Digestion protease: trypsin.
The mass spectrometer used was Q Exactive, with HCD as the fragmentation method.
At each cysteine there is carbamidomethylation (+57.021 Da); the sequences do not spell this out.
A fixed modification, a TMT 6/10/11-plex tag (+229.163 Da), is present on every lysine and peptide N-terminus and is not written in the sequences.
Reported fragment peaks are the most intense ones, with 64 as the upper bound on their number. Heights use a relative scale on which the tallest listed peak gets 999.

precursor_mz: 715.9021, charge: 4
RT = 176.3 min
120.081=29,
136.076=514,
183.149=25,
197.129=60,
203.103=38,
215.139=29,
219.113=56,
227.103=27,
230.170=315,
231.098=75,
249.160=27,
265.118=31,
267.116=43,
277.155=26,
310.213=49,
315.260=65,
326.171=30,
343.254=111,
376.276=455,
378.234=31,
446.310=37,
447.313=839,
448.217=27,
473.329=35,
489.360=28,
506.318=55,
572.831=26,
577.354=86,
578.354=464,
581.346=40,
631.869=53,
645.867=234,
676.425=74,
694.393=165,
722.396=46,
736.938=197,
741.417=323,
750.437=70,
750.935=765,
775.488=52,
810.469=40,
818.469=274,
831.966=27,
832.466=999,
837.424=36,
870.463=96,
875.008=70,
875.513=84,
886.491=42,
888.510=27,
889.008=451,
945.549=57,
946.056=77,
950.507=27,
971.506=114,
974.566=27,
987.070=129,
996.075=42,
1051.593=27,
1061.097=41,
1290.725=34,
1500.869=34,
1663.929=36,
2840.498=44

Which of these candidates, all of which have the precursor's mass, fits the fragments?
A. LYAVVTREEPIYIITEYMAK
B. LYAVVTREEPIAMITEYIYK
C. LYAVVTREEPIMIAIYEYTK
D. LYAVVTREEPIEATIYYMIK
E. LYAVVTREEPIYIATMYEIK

The answer is A, LYAVVTREEPIYIITEYMAK. Matched ions (b and y): 22 for A, 12 for B, 12 for C, 13 for D and 16 for E.

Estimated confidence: 99%
Fragment matches:
ion	m/z
imm Y	136.076
int IT-H2O	197.129
int TE-CO	203.103
int IT	215.139
int EP	227.103
cleaved tag	230.170
int TE	231.098
int IY-CO	249.160
int IY	277.155
a(1)	315.260
b(1)	343.254
y(1)	376.276
y(2)	447.313
b(2)	506.318
b(8)-NH3++	572.831
b(3)	577.354
y(3)	578.354
b(8)++	581.346
b(9)++	645.867
b(4)	676.425
b(10)++	694.393
y(4)	741.417
b(11)++	750.935
b(5)	775.488
b(12)++	832.466
y(5)	870.463
b(13)++	889.008
b(14)++	945.549
b(14)++ M+1	946.056
y(6)	971.506
b(15)-H2O++	987.070
b(15)++	996.075
b(16)-H2O++	1051.593
b(9)	1290.725
b(11)	1500.869
b(12)	1663.929